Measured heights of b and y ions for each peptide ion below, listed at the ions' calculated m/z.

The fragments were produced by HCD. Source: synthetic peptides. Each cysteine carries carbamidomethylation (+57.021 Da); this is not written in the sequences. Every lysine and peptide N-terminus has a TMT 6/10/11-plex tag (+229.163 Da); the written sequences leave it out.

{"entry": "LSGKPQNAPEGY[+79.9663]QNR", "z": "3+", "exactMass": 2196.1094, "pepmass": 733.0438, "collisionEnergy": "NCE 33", "mz": [175.12,289.16,343.25,422.79,430.29,471.31,472.19,487.31,507.71,535.34,592.36,627.88,677.28,717.27,740.93,769.44,884.42,890.96,927.94,943.37,954.98,1012.01,1014.40,1128.45,1254.76,1353.56], "y": [2600,500,1899,5200,700,200,1000,300,200,2200,5898,10000,600,2000,4099,600,600,900,2100,3601,600,2000,1100,600,200,900], "annotation": ["y_1","y_2","b_1","b_4++","b_2","b_5++","y_7++","b_3","y_8++","b_6++","b_7++","b_8++","y_11++","y_5","b_10++","b_11++","y_13++","b_12++","y_14++","y_7","b_13++","b_14++","y_8","y_9","b_8","y_11"]}

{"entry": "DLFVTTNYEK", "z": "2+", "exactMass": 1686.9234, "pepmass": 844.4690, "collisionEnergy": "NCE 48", "mz": [345.20,376.28,458.28,505.32,605.35,668.38,704.42,782.42,805.47,883.47], "y": [10000,1400,4299,500,3101,300,800,200,200,100], "annotation": ["b_1","y_1","b_2","y_2","b_3","y_3","b_4","y_4","b_5","y_5"]}

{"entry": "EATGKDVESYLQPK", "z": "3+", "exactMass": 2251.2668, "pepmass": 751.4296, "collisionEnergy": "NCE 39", "mz": [237.17,359.21,376.28,430.25,473.33,530.81,531.30,580.34,588.32,601.39,644.86,688.38,714.47,769.91,826.45,861.50,877.53,890.48,947.54,964.57,1060.60,1093.61,1192.68,1288.71], "y": [200,1801,2100,1000,10000,4800,2800,800,200,800,1600,1600,500,1300,700,100,200,600,300,300,300,200,200,100], "annotation": ["y_2++","b_1","y_1","b_2","y_2","b_6++","b_3","b_7++","b_4","y_3","b_8++","b_9++","y_4","b_10++","b_11++","y_11++","y_5","b_12++","y_13++","y_6","b_6","y_7","y_8","b_8"]}

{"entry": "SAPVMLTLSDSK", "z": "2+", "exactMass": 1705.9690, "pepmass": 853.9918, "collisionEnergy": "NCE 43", "mz": [317.20,376.28,388.24,463.31,485.29,578.33,584.36,665.37,715.40,778.45,828.49,879.50,929.53,992.58,1123.62,1244.68,1319.74], "y": [10000,4099,8799,7700,2100,1000,4700,2300,3501,1200,1899,2600,1300,1000,1100,700,1000], "annotation": ["b_1","y_1","b_2","y_2","b_3","y_3","b_4","y_4","b_5","y_5","b_6","y_6","b_7","y_7","y_8","b_10","y_10"]}

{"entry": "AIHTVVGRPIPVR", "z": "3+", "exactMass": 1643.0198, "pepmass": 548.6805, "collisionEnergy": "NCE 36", "mz": [175.12,276.18,291.19,301.21,326.70,371.24,376.24,397.75,414.29,425.77,454.28,496.82,532.33,547.35,551.35,580.86,581.38,615.88,637.40,652.40,672.42,685.93,735.46,751.47,850.53,907.56], "y": [10000,2100,200,1899,3899,1100,700,100,2600,600,200,400,3000,700,1500,300,5601,1700,1801,1000,1600,1000,3799,600,300,300], "annotation": ["y_1","b_3++","y_5++","b_1","b_4++","y_3","b_5++","y_7++","b_2","b_6++","b_7++","y_9++","b_8++","y_10++","b_3","b_9++","y_5","y_11++","b_10++","b_4","y_12++","b_11++","b_12++","b_5","b_6","b_7"]}

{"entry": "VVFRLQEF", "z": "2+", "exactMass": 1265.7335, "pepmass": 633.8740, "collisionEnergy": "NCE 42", "mz": [166.09,295.13,329.24,366.24,422.78,423.19,428.31,486.81,551.33,575.38,692.37,839.44,844.56,938.51], "y": [3625,330,7471,2966,330,330,10000,879,879,3625,1318,1318,879,2527], "annotation": ["y_1","y_2","b_1","b_4++","b_5++","y_3","b_2","b_6++","b_7++","b_3","y_5","y_6","b_5","y_7"]}

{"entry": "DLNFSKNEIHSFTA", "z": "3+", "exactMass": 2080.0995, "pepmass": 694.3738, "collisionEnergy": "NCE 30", "mz": [191.10,338.17,345.20,425.20,458.28,562.26,572.32,639.37,675.35,681.86,703.89,719.39,760.43,828.96,868.96,872.48], "y": [1649,309,722,103,206,1856,1134,1030,412,103,10000,206,9688,1856,103,412], "annotation": ["y_2","y_3","b_1","y_4","b_2","y_5","b_3","b_7++","y_6","y_10++","b_8++","b_4","b_9++","b_10++","y_13++","b_11++"]}

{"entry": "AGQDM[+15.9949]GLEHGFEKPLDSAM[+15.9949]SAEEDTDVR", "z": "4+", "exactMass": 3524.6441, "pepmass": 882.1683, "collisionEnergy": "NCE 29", "mz": [175.12,274.19,301.21,358.23,389.21,486.29,490.26,592.78,601.31,605.29,621.29,625.65,694.83,695.70,734.04,748.35,759.35,763.05,786.73,805.37,827.06,835.74,863.37,888.43,918.46,931.45,934.41,937.98,974.46,975.79,1004.99,1012.80,1021.44,1047.50,1069.51,1100.56,1143.04,1168.48,1171.55,1240.08,1253.11,1304.61,1326.55,1441.57,1651.71], "y": [1100,10000,500,200,200,500,1700,1300,3000,600,1000,1000,500,400,2000,200,700,400,800,1801,700,600,1200,200,900,200,1300,900,200,200,300,200,1700,2200,600,400,700,400,1500,500,200,300,1100,200,400], "annotation": ["y_1","y_2","b_1","b_2","y_3","b_3","y_4","b_9++","b_4","y_5","b_10++","b_13+++","b_11++","b_15+++","b_16+++","b_5","b_12++","b_17+++","b_18+++","b_6","y_20+++","b_19+++","y_7","b_21+++","b_7","b_22+++","y_8","b_13++","b_23+++","y_24+++","y_16++","b_24+++","y_9","b_8","y_17++","b_16++","y_18++","y_10","y_19++","y_20++","b_19++","y_21++","y_12","y_13","y_15"]}

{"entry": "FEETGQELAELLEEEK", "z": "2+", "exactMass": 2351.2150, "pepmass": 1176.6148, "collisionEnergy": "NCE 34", "mz": [376.28,377.24,505.32,506.28,634.36,635.32,736.37,763.40,793.39,876.49,921.45,989.57,1050.49,1118.61,1163.58,1189.65,1234.62,1302.74,1363.66,1431.78,1476.74,1559.84,1589.83,1616.86,1717.91,1718.87,1846.95,1847.91,1975.99,1976.95], "y": [10000,4600,7202,6699,7202,7402,4700,6299,2400,5298,4099,4800,7002,3701,5000,5098,3501,3101,4099,1801,2100,400,1200,1600,1300,1300,600,900,400,700], "annotation": ["y_1","b_1","y_2","b_2","y_3","b_3","b_4","y_4","b_5","y_5","b_6","y_6","b_7","y_7","b_8","y_8","b_9","y_9","b_10","y_10","b_11","y_11","b_12","y_12","y_13","b_13","y_14","b_14","y_15","b_15"]}

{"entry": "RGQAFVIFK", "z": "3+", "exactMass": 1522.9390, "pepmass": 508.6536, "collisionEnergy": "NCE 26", "mz": [222.15,262.18,286.18,318.72,321.70,376.28,395.23,444.77,501.31,523.34,574.84,636.43,642.39,735.50,789.46,882.57,888.53,1001.61,1148.68], "y": [100,700,300,800,800,3201,4500,8999,7700,10000,1300,5498,300,1700,1500,400,1899,600,100], "annotation": ["b_2++","y_2++","b_3++","y_3++","b_4++","y_1","b_5++","b_6++","b_7++","y_2","b_8++","y_3","b_4","y_4","b_5","y_5","b_6","b_7","b_8"]}